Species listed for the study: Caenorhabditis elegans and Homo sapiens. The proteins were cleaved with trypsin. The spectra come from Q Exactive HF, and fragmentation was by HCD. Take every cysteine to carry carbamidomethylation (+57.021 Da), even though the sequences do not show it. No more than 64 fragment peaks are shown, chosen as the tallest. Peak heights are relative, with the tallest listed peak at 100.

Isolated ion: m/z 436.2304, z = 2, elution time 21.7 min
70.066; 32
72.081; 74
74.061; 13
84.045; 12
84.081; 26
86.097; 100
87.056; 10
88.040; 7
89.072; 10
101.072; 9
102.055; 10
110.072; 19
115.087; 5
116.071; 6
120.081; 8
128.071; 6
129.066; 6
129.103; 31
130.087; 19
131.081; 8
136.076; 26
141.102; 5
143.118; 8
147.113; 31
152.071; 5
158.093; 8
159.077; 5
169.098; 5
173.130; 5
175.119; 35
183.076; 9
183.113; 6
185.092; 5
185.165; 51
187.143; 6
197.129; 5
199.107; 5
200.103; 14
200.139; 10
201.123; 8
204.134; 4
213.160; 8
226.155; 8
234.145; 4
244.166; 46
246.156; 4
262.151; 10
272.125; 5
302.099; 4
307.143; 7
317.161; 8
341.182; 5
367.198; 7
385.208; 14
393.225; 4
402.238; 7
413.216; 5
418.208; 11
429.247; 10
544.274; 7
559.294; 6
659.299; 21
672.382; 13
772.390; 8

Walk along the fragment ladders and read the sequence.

Since the precursor at m/z 436.2304 has charge 2+, its neutral mass is 870.446 Da.

y series (read from the C-terminus; start 19.018, water plus a proton):
y1 147.113: +128.095 = K
y2 244.166: +97.053 = P
y4 429.247: +185.081 = a gap that may be A + N, or G + Q (this step gives no order)
y5 544.274: +115.027 = D
y6 659.299: +115.025 = D
y7 772.390: +113.091 = L/I
The whole peptide (MH+) lies 99.06 above the last y ion, matching V

These singly charged ions give only part of the sequence: VLDD<185.081>PK. Any L could be I.

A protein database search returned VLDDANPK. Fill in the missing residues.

185.081: AN, 185.080 by calculation
Calculated mass 870.445 Da; observed 870.446 Da.

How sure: 99%
Interpreted peaks: {"86.097": "immonium L/I", "72.081": "immonium V", "185.165": "a2+", "244.166": "y2+", "70.066": "immonium P", "147.113": "y1+", "129.103": "y1-H2O+", "84.081": "immonium K-NH3", "659.299": "y6+", "130.087": "y1-NH3+", "87.056": "immonium N", "429.247": "y4+", "213.160": "b2+", "226.155": "y2-H2O+", "772.390": "y7+", "88.040": "immonium D", "544.274": "y5+", "341.182": "y3-NH3+", "302.099": "internal DDA"}